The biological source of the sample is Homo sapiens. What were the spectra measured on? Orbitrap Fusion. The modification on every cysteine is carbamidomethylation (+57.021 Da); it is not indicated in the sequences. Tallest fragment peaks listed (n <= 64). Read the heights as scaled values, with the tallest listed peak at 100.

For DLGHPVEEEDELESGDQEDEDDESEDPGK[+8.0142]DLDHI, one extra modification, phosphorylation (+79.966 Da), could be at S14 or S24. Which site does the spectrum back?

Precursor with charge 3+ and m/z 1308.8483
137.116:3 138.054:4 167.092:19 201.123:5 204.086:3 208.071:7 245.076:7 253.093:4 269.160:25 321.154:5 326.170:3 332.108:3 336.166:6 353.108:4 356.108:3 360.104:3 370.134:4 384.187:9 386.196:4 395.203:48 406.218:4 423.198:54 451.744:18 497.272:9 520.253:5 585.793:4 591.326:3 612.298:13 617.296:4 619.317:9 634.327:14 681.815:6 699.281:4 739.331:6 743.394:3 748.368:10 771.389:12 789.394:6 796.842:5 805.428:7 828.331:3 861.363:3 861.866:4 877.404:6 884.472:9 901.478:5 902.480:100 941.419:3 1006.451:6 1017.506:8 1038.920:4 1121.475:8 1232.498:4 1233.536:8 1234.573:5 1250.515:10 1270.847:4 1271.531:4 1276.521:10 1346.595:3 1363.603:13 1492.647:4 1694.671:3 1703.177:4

The site is S14, and the peptide is written DLGHPVEEEDELES[+79.9663]GDQEDEDDESEDPGK[+8.0142]DLDHI. S14 fits y12²⁺ at 681.815, y13²⁺ at 739.331 and y14²⁺ at 796.842; the alternative, S24, fails to.

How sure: very strong, 99%
Assigned peaks:
201.123  a2
245.076  internal-ED
253.093  internal-DH
269.160  y2
326.170  internal-PVE
332.108  internal-DES
360.104  internal-DED
384.187  y3
395.203  a4
406.218  internal-DPGK[+8.0142]
423.198  b4
451.744  y8²⁺
497.272  y4
520.253  b5
591.326  a6
612.298  y5
617.296  y11²⁺
619.317  b6
634.327  internal-PGK[+8.0142]DLD
681.815  y12²⁺
699.281  internal-PVEEED
739.331  y13²⁺
748.368  b7
796.842  y14²⁺
805.428  y7
861.363  y15²⁺
861.866  y15²⁺ isotope
877.404  b8
884.472  y8-H2O
902.480  y8
1006.451  b9
1017.506  y9
1038.920  y18-NH3²⁺
1121.475  b10
1232.498  b11-H2O
1250.515  b11
1363.603  b12
1492.647  b13